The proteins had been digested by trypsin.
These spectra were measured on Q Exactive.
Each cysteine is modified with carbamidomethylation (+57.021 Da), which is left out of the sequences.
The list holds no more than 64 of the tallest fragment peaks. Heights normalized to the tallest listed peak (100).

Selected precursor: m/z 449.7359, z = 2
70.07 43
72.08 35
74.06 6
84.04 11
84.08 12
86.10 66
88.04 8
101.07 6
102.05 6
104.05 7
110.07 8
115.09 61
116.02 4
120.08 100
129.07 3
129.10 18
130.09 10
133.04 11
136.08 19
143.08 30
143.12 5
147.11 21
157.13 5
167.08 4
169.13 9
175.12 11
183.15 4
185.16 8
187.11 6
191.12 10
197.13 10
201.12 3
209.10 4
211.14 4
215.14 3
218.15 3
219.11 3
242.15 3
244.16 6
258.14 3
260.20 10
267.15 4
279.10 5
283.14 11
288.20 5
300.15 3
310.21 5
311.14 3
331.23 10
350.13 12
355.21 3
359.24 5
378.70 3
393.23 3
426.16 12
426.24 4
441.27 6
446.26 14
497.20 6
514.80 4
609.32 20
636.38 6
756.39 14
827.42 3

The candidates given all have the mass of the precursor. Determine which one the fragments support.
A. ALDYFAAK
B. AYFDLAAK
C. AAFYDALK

Answer: C
Ion types: b and y; matched: 4 for A, 4 for B and 9 for C.

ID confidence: near certain
Identified fragments: 147.11: y1; 260.20: y2; 331.23: y3; 446.26: y4; 609.32: y5; 756.39: y6; 378.70: y6++; 827.42: y7; 143.08: b2; 129.10: y1-H2O; 130.09: y1-NH3; 115.09: a2; 191.12: internal-AF-CO; 219.11: internal-AF; 279.10: internal-YD; 283.14: internal-FY-CO; 300.15: internal-DAL; 311.14: internal-FY; 350.13: internal-YDA; 426.16: internal-FYD; 497.20: internal-AFYD; 84.08: Imm-K-NH3; 86.10: Imm-L/I; 88.04: Imm-D; 120.08: Imm-F; 136.08: Imm-Y